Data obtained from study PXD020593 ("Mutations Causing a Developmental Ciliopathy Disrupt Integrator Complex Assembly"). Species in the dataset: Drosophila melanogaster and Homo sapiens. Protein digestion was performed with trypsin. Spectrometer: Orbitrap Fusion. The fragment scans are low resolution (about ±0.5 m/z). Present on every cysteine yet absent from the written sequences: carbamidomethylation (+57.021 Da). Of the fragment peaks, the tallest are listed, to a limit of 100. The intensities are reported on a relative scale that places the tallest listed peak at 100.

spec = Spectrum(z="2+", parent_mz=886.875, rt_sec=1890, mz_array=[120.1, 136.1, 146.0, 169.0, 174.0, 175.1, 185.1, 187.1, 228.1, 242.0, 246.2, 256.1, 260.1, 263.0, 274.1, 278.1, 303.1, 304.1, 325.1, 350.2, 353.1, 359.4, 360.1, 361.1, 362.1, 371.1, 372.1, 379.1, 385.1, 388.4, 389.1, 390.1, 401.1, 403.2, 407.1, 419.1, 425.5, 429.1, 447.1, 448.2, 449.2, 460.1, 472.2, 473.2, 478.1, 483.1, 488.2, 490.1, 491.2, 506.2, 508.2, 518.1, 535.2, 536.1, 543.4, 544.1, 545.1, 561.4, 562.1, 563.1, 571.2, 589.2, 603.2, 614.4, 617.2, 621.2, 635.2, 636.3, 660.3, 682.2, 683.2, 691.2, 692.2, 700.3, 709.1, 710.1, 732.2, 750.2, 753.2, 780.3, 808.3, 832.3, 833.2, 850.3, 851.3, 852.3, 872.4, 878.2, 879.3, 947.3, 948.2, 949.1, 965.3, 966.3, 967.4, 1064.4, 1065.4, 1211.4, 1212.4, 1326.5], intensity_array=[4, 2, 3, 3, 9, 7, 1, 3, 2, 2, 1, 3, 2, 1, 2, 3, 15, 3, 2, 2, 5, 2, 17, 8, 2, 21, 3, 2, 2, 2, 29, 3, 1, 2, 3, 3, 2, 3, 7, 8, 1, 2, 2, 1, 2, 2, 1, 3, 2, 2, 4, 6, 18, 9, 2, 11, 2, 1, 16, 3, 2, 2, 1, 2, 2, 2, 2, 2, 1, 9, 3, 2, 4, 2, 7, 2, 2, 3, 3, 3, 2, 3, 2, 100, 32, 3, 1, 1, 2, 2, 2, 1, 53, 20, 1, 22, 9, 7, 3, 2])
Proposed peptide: [Acetyl]-MEGSDFVDPAFSSGER (confidence 0.99)
Theoretical neutral mass: 1771.7359 Da
Cleavages seen: 14 of 15
Precursor neutral mass: 1771.735 Da
Order not shown by the fragments: E15-R16
Fragment annotation:
* 120.1 = immonium F
* 146.0 = a1
* 174.0 = b1
* 303.1 = b2
* 304.1 = y2
* 360.1 = b3
* 361.1 = y3
* 362.1 = y3 isotope
* 419.1 = a4
* 429.1 = b4-H2O
* 447.1 = b4
* 448.2 = y4
* 449.2 = y4 isotope
* 518.1 = y5-NH3
* 535.2 = y5
* 544.1 = b5-H2O
* 562.1 = b5
* 563.1 = b5 isotope
* 682.2 = y6
* 683.2 = y6 isotope
* 691.2 = b6-H2O
* 709.1 = b6
* 710.1 = b6 isotope
* 753.2 = y7
* 780.3 = a7
* 832.3 = y8-H2O
* 833.2 = y8-H2O isotope
* 850.3 = y8
* 851.3 = y8 isotope
* 947.3 = y9-H2O
* 965.3 = y9
* 966.3 = y9 isotope
* 1064.4 = y10
* 1065.4 = y10 isotope
* 1211.4 = y11
* 1212.4 = y11 isotope